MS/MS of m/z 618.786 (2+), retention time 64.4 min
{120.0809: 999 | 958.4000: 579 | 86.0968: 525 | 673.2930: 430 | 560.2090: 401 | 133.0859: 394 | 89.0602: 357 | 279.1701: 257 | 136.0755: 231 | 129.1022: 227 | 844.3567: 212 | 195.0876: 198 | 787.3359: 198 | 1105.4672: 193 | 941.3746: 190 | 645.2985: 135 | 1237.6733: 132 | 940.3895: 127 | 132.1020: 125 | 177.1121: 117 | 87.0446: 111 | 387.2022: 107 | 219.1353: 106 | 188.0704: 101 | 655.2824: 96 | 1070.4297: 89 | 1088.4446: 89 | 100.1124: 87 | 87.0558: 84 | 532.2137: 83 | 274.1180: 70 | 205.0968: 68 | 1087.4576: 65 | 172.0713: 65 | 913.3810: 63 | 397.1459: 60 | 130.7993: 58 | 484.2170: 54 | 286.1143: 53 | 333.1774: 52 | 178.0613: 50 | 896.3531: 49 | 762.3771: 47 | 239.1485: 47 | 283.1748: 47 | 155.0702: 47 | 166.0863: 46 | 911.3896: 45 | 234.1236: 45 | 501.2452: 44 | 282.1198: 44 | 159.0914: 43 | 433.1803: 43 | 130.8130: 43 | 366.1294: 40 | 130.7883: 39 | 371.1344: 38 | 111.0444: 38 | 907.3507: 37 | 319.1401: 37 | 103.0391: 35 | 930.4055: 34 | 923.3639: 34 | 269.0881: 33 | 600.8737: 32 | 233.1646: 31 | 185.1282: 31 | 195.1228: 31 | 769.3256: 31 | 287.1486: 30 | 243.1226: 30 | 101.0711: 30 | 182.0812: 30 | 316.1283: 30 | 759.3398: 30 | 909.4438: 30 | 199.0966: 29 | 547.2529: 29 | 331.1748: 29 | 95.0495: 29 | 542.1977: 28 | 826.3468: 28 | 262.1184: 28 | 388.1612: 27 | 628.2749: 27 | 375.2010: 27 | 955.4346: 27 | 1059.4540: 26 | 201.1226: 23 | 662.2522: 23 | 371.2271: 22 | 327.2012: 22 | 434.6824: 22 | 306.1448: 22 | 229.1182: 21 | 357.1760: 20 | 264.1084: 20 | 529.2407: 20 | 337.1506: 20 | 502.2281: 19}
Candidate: GHSDYINGNFI
How sure: 0.99
Mods: none
Theoretical neutral mass: 1235.5571 Da
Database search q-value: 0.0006
Protein: Tyrosine-protein phosphatase non-receptor type 18 (PTPN18, Q99952)
Protein positions: 82-92
Species: Homo sapiens
Neutral mass: 1235.557 Da
Order not shown by the fragments: G1-H2
Fragment assignments:
* 132.10 = y1
* 279.17 = y2
* 195.09 = b2
* 282.12 = b3
* 397.15 = b4
* 560.21 = b5
* 673.29 = b6
* 337.15 = b6^2
* 787.34 = b7
* 844.36 = b8
* 958.40 = b9
* 1105.47 = b10
* 375.20 = y3-18
* 547.25 = y5-17
* 264.11 = b3-18
* 542.20 = b5-18
* 655.28 = b6-18
* 769.33 = b7-18
* 826.35 = b8-18
* 940.39 = b9-18
* 941.37 = b9-17
* 1087.46 = b10-18
* 1088.44 = b10-17
* 532.21 = a5
* 645.30 = a6
* 759.34 = a7
* 930.41 = a9
* 172.07 = int(NG)
* 234.12 = int(NF-28)
* 262.12 = int(NF)
* 286.11 = int(NGN)
* 319.14 = int(GNF)
* 366.13 = int(SDY)
* 433.18 = int(NGNF)
* 86.10 = immonium L/I
* 87.06 = immonium N
* 120.08 = immonium F
* 136.08 = immonium Y

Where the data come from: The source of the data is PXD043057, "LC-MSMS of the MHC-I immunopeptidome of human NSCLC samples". Sample source (organism): Homo sapiens. Sample details: material: lung tumor tissue; clinical group: non-small cell lung carcinoma; extract: MHC class I immunoprecipitation (W6/32), eluted peptides. The peptides went into the measurement without being digested by a protease. The data come from orbitrap.